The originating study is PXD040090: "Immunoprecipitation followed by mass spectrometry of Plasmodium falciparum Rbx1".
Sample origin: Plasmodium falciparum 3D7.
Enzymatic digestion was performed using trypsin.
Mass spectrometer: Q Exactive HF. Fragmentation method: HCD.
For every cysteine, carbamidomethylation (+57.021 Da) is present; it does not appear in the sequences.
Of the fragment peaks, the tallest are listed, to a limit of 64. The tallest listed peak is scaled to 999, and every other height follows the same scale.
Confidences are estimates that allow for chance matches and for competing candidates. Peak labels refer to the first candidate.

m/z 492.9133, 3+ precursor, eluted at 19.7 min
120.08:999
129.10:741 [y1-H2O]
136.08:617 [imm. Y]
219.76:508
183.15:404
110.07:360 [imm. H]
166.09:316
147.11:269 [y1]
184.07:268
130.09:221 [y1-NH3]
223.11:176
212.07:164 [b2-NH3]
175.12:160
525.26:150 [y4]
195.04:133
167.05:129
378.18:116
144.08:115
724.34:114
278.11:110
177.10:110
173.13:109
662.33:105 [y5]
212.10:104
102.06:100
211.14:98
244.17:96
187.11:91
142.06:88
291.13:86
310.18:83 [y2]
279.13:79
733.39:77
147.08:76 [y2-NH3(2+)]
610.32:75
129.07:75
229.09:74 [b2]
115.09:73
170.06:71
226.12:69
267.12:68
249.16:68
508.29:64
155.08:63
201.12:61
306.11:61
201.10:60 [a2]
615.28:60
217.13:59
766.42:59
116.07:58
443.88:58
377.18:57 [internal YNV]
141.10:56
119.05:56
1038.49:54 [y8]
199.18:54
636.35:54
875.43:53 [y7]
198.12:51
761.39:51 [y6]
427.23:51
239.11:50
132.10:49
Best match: NNPIYNVHTNYK
Assignment confidence: very high
Calculated monoisotopic mass: 1475.7157 Da; Share of listed intensity explained: 34%; Cleavages seen: 8 of 11; From protein: Coatomer alpha subunit, putative (PF3D7_0606700, C6KSR5); Protein's organism: Plasmodium falciparum; Precursor neutral mass: 1475.718 Da; Order not shown by the fragments: P3-I4, T9-N10